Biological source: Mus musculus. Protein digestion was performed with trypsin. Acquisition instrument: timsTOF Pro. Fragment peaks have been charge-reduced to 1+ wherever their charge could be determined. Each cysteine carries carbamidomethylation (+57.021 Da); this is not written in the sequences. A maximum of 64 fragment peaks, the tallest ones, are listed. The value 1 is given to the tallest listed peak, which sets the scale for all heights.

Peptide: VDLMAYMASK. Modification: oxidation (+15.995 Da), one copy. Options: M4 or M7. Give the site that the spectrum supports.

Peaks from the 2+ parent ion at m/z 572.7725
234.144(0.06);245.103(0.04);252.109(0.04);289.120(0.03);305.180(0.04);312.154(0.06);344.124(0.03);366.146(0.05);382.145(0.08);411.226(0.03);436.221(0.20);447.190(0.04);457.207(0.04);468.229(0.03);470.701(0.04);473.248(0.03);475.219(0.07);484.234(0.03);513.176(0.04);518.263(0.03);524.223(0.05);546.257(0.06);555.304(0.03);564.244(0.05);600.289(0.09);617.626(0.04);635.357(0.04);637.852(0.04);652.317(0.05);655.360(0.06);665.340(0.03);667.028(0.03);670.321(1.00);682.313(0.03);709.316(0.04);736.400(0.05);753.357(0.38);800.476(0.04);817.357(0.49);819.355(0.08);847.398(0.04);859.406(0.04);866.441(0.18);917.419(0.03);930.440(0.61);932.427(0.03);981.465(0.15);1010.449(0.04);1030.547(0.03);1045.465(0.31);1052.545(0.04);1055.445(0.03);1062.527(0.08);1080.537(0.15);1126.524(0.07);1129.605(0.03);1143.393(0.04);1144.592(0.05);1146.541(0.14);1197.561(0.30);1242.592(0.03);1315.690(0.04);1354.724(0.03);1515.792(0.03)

With the modification at M4, the peptide reads VDLM[Oxidation]AYMASK. Localization to M4 is in line with y4 at 436.221, b4 at 475.219 and y6 at 670.321; localization to M7 is not.

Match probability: 99%
Assigned peaks: 234.144 = y2, 305.180 = y3, 366.146 = int. AYM, 382.145 = int. M[Oxidation]AY, 411.226 = b4-CH4SO, 436.221 = y4, 447.190 = int. DLM[Oxidation]A, 457.207 = b4-H2O, 475.219 = b4, 518.263 = a5, 546.257 = b5, 652.317 = y6-H2O, 670.321 = y6, 709.316 = b6, 753.357 = y7-CH4SO, 817.357 = y7, 847.398 = b8-CH4SO, 866.441 = y8-CH4SO, 930.440 = y8, 981.465 = y9-CH4SO, 1045.465 = y9